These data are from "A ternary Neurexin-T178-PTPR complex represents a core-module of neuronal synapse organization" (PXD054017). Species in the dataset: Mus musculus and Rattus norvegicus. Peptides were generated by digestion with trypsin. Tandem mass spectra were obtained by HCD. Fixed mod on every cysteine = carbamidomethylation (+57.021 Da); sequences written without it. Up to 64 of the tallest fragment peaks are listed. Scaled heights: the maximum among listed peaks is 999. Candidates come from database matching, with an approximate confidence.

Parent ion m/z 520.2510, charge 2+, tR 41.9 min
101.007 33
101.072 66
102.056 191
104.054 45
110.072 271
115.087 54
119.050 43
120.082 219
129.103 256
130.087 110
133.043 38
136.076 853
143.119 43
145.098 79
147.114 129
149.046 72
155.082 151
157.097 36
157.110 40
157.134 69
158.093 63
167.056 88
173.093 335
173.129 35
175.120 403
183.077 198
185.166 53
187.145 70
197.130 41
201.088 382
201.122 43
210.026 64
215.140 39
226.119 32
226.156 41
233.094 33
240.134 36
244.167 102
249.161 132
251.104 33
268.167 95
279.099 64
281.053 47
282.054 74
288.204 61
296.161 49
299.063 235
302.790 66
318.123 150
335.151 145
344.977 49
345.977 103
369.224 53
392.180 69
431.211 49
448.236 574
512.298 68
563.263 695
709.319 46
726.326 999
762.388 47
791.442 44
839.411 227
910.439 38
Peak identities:
m/z 726.326: y5
m/z 136.076: Y immonium
m/z 563.263: y4
m/z 448.236: y3
m/z 175.120: y1
m/z 201.088: b2
m/z 173.093: a2
m/z 839.411: y6
m/z 183.077: b2-18
m/z 102.056: a1
m/z 318.123: y2-17
m/z 335.151: y2
m/z 392.180: internal-IYD
m/z 279.099: internal-YD
m/z 158.093: y1-17
m/z 431.211: y3-17
m/z 296.161: b3-18
m/z 157.110: y1-18
m/z 133.043: C(cam) immonium
m/z 251.104: internal-YD-28
Assignment: EAIYDICR
Est. probability: 99%
Calculated monoisotopic mass: 1038.4804 Da; Mass error: +6.7 ppm; Share of listed intensity explained: 61%; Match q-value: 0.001; Order not fixed by the main ion series: E1-A2